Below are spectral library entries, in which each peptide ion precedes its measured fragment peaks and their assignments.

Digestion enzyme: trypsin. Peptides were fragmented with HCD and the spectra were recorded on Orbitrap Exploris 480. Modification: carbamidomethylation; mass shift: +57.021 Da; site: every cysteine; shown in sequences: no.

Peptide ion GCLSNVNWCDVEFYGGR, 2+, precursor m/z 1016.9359
120.081 7 Imm-F
129.101 5
175.119 10 y1
185.164 8
201.124 7 int LS
218.059 34 b2
228.133 7
232.140 7 y2
240.134 14
289.161 36 y3
331.143 14 b3
334.139 22
400.163 5 b4-H2O
406.174 5
418.175 8 b4
419.229 6
428.211 6
447.218 7
452.224 25 y4
497.181 10
514.209 5 b5-H2O
515.194 8 b5-NH3
518.263 5
558.264 5
575.280 5
585.300 17
586.292 21
596.246 7
599.292 25 y5
603.286 8
614.261 16 b6-NH3
631.287 24 b6
646.320 15
728.332 38 y6
729.346 7
772.414 5
827.404 17 y7
835.357 6
914.391 9 b8-NH3
931.412 6 b8
942.436 25 y8
989.428 5
999.510 8
1007.936 6 precursor-H2O++
1008.455 7
1049.497 8
1060.491 6
1102.462 65 y9
1147.557 12
1177.558 5
1192.599 5
1260.636 8
1288.533 49 y10
1385.563 11 y11-NH3
1387.688 64
1402.583 100 y11
1404.616 9
1430.722 6
1458.720 27
1501.661 24 y12
1520.820 5
1569.755 6
1615.691 18 y13
1702.729 16 y14
Reliability: near certain

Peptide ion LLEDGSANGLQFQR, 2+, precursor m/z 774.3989
102.055 6 Imm-E
129.102 8
136.075 5
147.113 8
169.134 9
175.118 26 y1
197.092 5
197.128 7
199.180 100 a2
201.123 6
214.118 25
215.139 6 int LE-CO
227.175 65 b2
243.133 14 int LE
244.093 9
285.155 9 int NGL
303.176 16 y2
315.128 12
326.132 4
343.162 16
345.224 5
349.170 16
353.109 6
356.218 10 b3
358.161 8 int LED
361.181 4
369.176 7
370.246 6
397.167 10
414.199 12
450.245 28 y3
462.257 5
471.244 9 b4
578.303 32 y4
597.289 6 b6-H2O
648.334 5
668.321 5 b7-H2O
691.389 9 y5
748.408 40 y6
757.384 8
765.368 8
777.386 6
845.429 9 y7-NH3
862.450 52 y7
906.422 8
916.466 5 y8-NH3
933.490 45 y8
1020.487 46
1021.478 23
1023.471 7
1060.521 5 y10-NH3
1077.539 44 y10
1133.540 18
1151.529 22
1174.564 5 y11-H2O
1175.545 6 y11-NH3
1192.571 64 y11
1204.587 15
1288.596 4
1303.617 10
1304.590 12 y12-NH3
1321.610 77 y12
1333.618 11
1434.706 6 y13
Reliability: very likely

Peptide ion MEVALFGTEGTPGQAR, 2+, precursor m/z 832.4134
104.053 13 Imm-M
120.081 13 Imm-F
129.102 14
136.076 15
147.113 11
171.114 9 int VA
175.119 18 y1
185.129 7 int AL
187.144 9
212.103 15
215.140 22
233.095 8 a2
243.134 9
261.091 40 b2
285.156 11
300.156 10 int EVA
325.188 11
326.169 26
360.158 39 b3
409.210 17
427.219 28
431.193 36 b4
445.221 15
516.279 9
522.293 8
527.294 19
528.293 48 y5
540.300 9
544.283 14 b5
592.282 9
607.290 8
610.319 11
629.337 9 y6
686.358 36 y7
722.310 8
810.893 7
814.429 9
815.399 36 y8
823.909 7 precursor-NH3++
836.349 24
916.459 20 y9
935.436 16
942.505 7
953.454 7
955.470 12 y10-H2O
972.476 8
973.470 100 y10
991.488 8
1029.008 8
1036.473 26
1043.515 15
1055.477 37
1082.511 10
1102.523 8 y11-H2O
1107.511 49
1120.536 87 y11
1170.529 7
1172.681 7
1220.599 11
1233.636 20 y12
1234.609 19
1304.663 21 y13
1310.613 9
1423.714 8
Reliability: near certain